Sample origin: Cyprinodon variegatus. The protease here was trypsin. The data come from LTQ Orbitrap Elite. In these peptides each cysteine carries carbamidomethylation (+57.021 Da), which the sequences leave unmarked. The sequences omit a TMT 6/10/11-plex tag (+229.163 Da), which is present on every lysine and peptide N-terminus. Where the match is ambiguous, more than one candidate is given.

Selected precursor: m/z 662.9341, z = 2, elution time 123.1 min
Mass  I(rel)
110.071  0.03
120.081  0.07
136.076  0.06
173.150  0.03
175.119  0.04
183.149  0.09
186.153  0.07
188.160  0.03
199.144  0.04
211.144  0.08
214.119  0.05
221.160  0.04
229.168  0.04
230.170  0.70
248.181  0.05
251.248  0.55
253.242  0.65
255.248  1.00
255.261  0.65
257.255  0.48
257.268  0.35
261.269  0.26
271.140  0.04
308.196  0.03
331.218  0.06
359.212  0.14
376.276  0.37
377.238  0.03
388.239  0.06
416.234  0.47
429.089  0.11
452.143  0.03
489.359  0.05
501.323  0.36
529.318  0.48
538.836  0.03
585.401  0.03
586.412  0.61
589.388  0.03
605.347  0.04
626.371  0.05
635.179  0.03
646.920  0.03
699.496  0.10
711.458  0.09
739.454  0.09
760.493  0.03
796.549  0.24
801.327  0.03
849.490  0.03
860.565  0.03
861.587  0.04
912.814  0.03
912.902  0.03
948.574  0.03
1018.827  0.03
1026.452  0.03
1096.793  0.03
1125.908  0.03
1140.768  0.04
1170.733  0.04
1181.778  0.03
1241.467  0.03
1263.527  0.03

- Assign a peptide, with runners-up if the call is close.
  {"EGIPLPIK": "99%"}

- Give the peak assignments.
  whole tag at 230.170, int(PLP) at 308.196, a1 at 331.218, b1 at 359.212, y1 at 376.276, a2 at 388.239, b2 at 416.234, y2 at 489.359, a3 at 501.323, b3 at 529.318, y3 at 586.412, b4 at 626.371, y4 at 699.496, a5 at 711.458, b5 at 739.454, y5 at 796.549

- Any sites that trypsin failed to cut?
  It has none.

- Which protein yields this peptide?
  Large ribosomal subunit protein uL11 (A0A3Q2G165), residues 62 to 69.